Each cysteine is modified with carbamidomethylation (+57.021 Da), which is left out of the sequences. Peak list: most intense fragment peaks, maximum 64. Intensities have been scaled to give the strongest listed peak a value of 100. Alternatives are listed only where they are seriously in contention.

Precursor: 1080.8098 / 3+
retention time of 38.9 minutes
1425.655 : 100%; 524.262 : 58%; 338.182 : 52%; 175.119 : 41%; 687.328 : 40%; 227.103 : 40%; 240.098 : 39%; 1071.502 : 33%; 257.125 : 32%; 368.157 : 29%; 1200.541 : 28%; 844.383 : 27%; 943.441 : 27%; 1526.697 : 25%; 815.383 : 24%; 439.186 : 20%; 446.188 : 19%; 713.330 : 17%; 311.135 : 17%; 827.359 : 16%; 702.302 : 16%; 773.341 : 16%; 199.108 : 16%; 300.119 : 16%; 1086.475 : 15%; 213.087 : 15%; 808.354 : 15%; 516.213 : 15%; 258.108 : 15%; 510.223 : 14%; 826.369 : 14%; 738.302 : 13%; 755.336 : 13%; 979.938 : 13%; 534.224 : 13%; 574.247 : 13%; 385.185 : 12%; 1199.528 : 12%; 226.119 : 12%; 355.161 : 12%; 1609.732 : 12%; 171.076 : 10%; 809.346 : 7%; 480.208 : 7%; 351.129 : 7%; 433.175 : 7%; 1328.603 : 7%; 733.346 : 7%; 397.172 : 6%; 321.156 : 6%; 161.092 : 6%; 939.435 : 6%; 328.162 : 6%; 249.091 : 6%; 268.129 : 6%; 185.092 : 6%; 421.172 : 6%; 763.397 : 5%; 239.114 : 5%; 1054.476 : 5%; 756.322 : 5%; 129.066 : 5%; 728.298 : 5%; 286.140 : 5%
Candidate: STEQQQAAPEPDPSTM[Oxidation]TPQEQQQYWYR - 99%
Formula: C138H202N38O51S
Calculated mass: 3239.4102 Da
Intensity explained: 81%
From protein: YLP motif-containing protein 1 (YLPM1, P49750)
Protein's organism: Homo sapiens
Observed mass: 3239.408 Da
Residues whose order the peaks leave open: S1-Q4, P9-D12, P13-M16
Peak labels: 161.092 a(2), 171.076 b(2)-H2O, 175.119 y(1), 185.092 PS internal, 199.108 TP internal, 213.087 PD internal, 226.119 PQ internal, 227.103 PE internal, 240.098 EQ-H2O internal, 249.091 TM[Oxidation] internal, 257.125 QQ internal, 258.108 EQ internal, 268.129 PST-H2O internal, 286.140 PST internal, 300.119 b(3)-H2O, 321.156 y(2)-NH3, 328.162 QQA internal, 338.182 y(2), 355.161 PQE internal, 385.185 QQQ internal, 397.172 PDPS internal, 433.175 PSTM[Oxidation] internal, 446.188 b(4), 524.262 y(3), 534.224 PSTM[Oxidation]T internal, 574.247 b(5), 687.328 y(4), 702.302 b(6), 713.330 y(10)(2+), 755.336 b(7)-H2O, 756.322 b(7)-NH3, 773.341 b(7), 815.383 y(5), 826.369 b(8)-H2O, 827.359 b(8)-NH3, 844.383 b(8), 943.441 y(6), 979.938 y(15)(2+), 1054.476 y(7)-NH3, 1071.502 y(7), 1200.541 y(8), 1328.603 y(9), 1425.655 y(10), 1526.697 y(11), 1609.732 y(12)-CH4SO

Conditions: Proteins were subjected to digestion with trypsin. Fragmented using HCD.